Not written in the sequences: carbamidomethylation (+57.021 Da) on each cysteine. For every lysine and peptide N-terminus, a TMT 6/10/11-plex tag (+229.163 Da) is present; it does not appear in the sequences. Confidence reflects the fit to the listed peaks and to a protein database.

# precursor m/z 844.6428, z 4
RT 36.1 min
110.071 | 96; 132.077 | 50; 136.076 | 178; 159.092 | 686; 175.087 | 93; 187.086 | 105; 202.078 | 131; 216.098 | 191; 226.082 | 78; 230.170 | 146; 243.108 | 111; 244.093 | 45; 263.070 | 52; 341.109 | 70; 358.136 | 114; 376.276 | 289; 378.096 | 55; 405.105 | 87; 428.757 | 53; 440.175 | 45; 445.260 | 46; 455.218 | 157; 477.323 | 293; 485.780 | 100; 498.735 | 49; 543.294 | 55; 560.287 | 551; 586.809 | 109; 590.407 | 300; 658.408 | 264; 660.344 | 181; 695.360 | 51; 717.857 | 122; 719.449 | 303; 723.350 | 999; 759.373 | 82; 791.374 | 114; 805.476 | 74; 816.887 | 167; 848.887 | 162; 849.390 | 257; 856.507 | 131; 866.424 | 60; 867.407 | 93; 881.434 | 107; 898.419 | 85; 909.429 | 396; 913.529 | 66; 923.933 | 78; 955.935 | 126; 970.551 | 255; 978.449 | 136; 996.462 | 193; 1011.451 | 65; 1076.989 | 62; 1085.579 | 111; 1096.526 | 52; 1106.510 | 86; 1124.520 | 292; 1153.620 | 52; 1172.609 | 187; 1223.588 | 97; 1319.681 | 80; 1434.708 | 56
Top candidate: SQDYWSQVNQDVDM[Oxidation]DFSDGGHELTK (confident)
PTMs: oxidation on M14
Molecular formula: C139[13C]8H217N35[15N]2O52S
Precursor error: +0.5 ppm
Matched intensity: 86%
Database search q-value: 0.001
Source protein: TetR/AcrR family transcriptional regulator (EU348_21140, A0A411DT59)
Neutral mass: 3374.542 Da
Order taken from the database: S1-Q2, N9-Q10
Peak labels:
* 723.350 = b4
* 159.092 = immonium W
* 560.287 = b3
* 909.429 = b5
* 719.449 = y4
* 590.407 = y3
* 477.323 = y2
* 1124.520 = b7
* 376.276 = y1
* 849.390 = y13^2 13C
* 970.551 = y7
* 996.462 = b6
* 216.098 = int(SQ)
* 1172.609 = y9
* 660.344 = y10^2
* 136.076 = immonium Y
* 816.887 = y13-64^2
* 848.887 = y13^2
* 230.170 = tag ion
* 978.449 = b6-18
* 856.507 = y5
* 955.935 = y15^2
* 717.857 = y11^2
* 358.136 = int(NQD)
* 791.374 = y12^2
* 243.108 = int(NQ)
* 1085.579 = y8
* 586.809 = y9^2
* 881.434 = a5
* 485.780 = y7^2
* 1223.588 = b8
* 110.071 = immonium H
* 1106.510 = b7-18
* 898.419 = y14^2
* 759.373 = y12-64^2
* 1319.681 = y10
* 923.933 = y15-64^2
* 913.529 = y6
* 1011.451 = y16-17^2
* 1076.989 = y17^2
* 866.424 = y14-64^2
* 1434.708 = y11
* 378.096 = int(DM[Oxidation]D)
* 543.294 = y8^2
* 428.757 = y5^2
* 263.070 = int(DM[Oxidation])
* 1096.526 = a7
* 695.360 = a4
* 445.260 = b2
* 244.093 = int(QD)

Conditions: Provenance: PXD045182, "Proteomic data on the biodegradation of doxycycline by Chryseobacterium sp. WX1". Derived from Chryseobacterium sp. P567. Proteolysis: trypsin. The spectra come from Orbitrap Exploris 480, and fragmentation was by HCD.